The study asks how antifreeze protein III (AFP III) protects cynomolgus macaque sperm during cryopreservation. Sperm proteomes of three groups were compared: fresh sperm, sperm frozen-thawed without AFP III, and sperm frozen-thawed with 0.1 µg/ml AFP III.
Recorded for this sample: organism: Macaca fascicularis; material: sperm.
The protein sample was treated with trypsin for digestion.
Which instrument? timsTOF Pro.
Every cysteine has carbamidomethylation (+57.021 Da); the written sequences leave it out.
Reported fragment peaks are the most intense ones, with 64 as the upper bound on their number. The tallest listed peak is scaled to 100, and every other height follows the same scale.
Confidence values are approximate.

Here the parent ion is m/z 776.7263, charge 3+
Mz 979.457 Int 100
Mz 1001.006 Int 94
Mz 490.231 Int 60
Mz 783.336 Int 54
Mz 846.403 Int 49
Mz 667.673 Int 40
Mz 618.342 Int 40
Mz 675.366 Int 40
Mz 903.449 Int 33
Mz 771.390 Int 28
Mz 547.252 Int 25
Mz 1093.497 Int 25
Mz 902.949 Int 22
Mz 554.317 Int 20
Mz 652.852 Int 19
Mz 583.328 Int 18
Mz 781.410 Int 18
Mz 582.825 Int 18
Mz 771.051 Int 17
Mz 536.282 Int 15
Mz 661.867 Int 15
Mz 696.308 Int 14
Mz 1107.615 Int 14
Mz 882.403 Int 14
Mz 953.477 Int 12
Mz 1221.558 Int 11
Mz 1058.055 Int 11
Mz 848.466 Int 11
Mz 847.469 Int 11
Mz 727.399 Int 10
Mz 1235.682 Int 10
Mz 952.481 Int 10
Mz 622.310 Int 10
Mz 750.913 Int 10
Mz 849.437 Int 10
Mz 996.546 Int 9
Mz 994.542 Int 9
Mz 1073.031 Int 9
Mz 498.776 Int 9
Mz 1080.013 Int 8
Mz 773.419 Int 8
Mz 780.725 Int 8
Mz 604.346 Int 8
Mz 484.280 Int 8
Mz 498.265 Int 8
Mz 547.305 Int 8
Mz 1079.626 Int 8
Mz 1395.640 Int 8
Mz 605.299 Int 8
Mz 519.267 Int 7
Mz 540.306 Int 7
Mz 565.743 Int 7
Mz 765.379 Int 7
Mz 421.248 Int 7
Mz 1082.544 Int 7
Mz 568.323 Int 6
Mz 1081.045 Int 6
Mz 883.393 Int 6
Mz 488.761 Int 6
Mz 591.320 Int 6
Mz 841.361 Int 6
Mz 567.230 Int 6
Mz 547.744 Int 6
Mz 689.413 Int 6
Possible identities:
- APPRPQLSFLGANPVSCDFVR, probability 0.99
Modifications: only the fixed ones
Error: -11.8 ppm
Bond coverage: 11 of 20
Order not shown by the fragments: A1-S8, F19-R21
Peak annotations:
mz,ion
421.248,y3
488.761,b9-H2O++
490.231,y8++
536.282,y4
547.252,y9++
554.317,b10++
582.825,b11++
583.328,b11++ M+1
618.342,b12++
675.366,b13++
696.308,y5
771.051,parent-NH3+++
771.390,parent-NH3+++ M+1
773.419,b15++
783.336,y6
847.469,b8
848.466,b8 M+1
882.403,y7
979.457,y8
994.542,b9
1079.626,a10
1093.497,y9
1107.615,b10
1221.558,y11
1235.682,b12